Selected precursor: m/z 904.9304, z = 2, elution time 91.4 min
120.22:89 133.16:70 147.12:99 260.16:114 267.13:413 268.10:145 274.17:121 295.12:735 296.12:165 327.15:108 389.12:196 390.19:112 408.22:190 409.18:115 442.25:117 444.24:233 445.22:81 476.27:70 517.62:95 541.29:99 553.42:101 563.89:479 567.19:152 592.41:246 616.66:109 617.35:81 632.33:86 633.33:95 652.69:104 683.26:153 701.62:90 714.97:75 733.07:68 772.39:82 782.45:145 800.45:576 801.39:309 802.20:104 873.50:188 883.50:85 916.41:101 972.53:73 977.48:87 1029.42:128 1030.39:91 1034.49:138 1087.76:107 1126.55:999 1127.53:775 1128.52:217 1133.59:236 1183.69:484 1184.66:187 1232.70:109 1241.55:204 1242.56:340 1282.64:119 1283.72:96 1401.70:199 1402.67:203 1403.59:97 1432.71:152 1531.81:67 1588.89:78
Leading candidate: FFLC[Carbamidomethyl]DPNDPAGSEVIK 99%
Elemental formula: C81H121N19O26S; Bond coverage: 9 of 15; Taxon: Danio rerio; Neutral mass: 1807.846 Da
Fragment matches: 1126.55 [y11]; 1127.53 [y11 M+1]; 295.12 [b2]; 800.45 [y8]; 563.89 [y11^2]; 267.13 [a2]; 801.39 [y8 M+1]; 1241.55 [y12]; 1402.67 [y13 M+1]; 1401.70 [y13]; 408.22 [b3]; 683.26 [b5]; 782.45 [y8-18]; 1029.42 [y10]; 260.16 [y2]; 147.12 [y1]; 1030.39 [y10 M+1]; 632.33 [y6]; 1531.81 [b14-18]

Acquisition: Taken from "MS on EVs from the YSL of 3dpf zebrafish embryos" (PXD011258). Organism: Danio rerio. Embryos dissociated with collagenase I; exosomes isolated from supernatant by ultracentrifugation; GFP-trap enrichment; nanoLC C18 100 min gradient on Orbitrap Fusion, HCD with ion trap MS2. Recorded for this sample: material: extracellular vesicles. The proteins underwent trypsin digestion. Spectra from LTQ Orbitrap, fragmentation method HCD. Fragments were measured at unit resolution, so match them within 0.5 m/z.